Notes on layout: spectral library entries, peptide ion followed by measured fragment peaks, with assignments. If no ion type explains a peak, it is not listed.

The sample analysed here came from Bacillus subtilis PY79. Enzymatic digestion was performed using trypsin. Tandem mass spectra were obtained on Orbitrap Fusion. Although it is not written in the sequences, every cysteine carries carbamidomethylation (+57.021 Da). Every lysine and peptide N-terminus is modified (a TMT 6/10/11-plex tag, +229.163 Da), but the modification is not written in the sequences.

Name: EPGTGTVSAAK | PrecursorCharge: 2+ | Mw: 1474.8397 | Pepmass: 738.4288
x:230.171 ab:100.00 annotation:whole tag
x:256.130 ab:3.60 annotation:internal PGT
x:313.151 ab:2.78 annotation:internal PGTG
x:331.219 ab:46.40 annotation:a1
x:359.214 ab:57.96 annotation:b1
x:376.277 ab:40.44 annotation:y1
x:414.200 ab:3.69 annotation:internal PGTGT
x:447.314 ab:30.46 annotation:y2
x:456.267 ab:3.79 annotation:b2
x:518.352 ab:15.95 annotation:y3
x:586.340 ab:3.36 annotation:a4
x:605.384 ab:33.50 annotation:y4
x:614.337 ab:4.90 annotation:b4
x:671.353 ab:4.28 annotation:b5
x:704.453 ab:10.18 annotation:y5
x:729.424 ab:4.03 annotation:precursor-H2O^2
x:744.411 ab:2.89 annotation:a6
x:772.406 ab:9.28 annotation:b6
x:805.500 ab:6.18 annotation:y6
x:843.477 ab:3.31 annotation:a7
x:862.522 ab:13.57 annotation:y7
x:871.472 ab:6.28 annotation:b7
x:958.506 ab:6.74 annotation:b8
x:963.566 ab:6.75 annotation:y8
x:1011.535 ab:2.60 annotation:b9-H2O
x:1020.591 ab:9.56 annotation:y9
x:1029.542 ab:6.60 annotation:b9
x:1099.631 ab:7.22 annotation:y10-H2O
x:1100.584 ab:5.05 annotation:b10
x:1117.643 ab:72.22 annotation:y10
ID confidence: very high, 99%

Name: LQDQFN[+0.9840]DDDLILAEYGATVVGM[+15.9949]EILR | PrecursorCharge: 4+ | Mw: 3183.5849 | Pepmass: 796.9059
x:120.081 ab:92.53 annotation:imm F
x:175.119 ab:22.12 annotation:y1
x:185.129 ab:11.09 annotation:internal LA
x:199.181 ab:12.39 annotation:internal LI-CO
x:201.124 ab:15.89 annotation:internal TV
x:227.176 ab:10.19 annotation:internal LI
x:229.119 ab:11.43 annotation:internal DL
x:230.171 ab:29.86 annotation:whole tag
x:231.062 ab:13.64 annotation:internal N[+0.9840]D
x:343.255 ab:23.73 annotation:b1
x:346.089 ab:14.72 annotation:internal N[+0.9840]DD
x:461.116 ab:21.61 annotation:internal N[+0.9840]DDD
x:471.314 ab:36.30 annotation:b2
x:586.341 ab:87.30 annotation:b3
x:670.390 ab:62.74 annotation:y6-CH4SO
x:686.405 ab:11.38 annotation:a4
x:714.400 ab:100.00 annotation:b4
x:734.388 ab:41.63 annotation:y6
x:769.458 ab:82.13 annotation:y7-CH4SO
x:833.460 ab:58.50 annotation:y7
x:844.440 ab:14.32 annotation:b5-NH3
x:861.469 ab:54.69 annotation:b5
x:868.525 ab:29.52 annotation:y8-CH4SO
x:969.573 ab:35.67 annotation:y9-CH4SO
x:976.495 ab:16.85 annotation:b6
x:1033.570 ab:16.35 annotation:y9
x:1040.611 ab:11.36 annotation:y10-CH4SO
x:1091.523 ab:13.56 annotation:b7
x:1097.633 ab:41.67 annotation:y11-CH4SO
x:1161.629 ab:11.92 annotation:y11
x:1260.693 ab:21.61 annotation:y12-CH4SO
x:1321.576 ab:93.21 annotation:b9
x:1434.657 ab:39.67 annotation:b10
x:1460.776 ab:11.66 annotation:y14-CH4SO
ID confidence: very high, 99%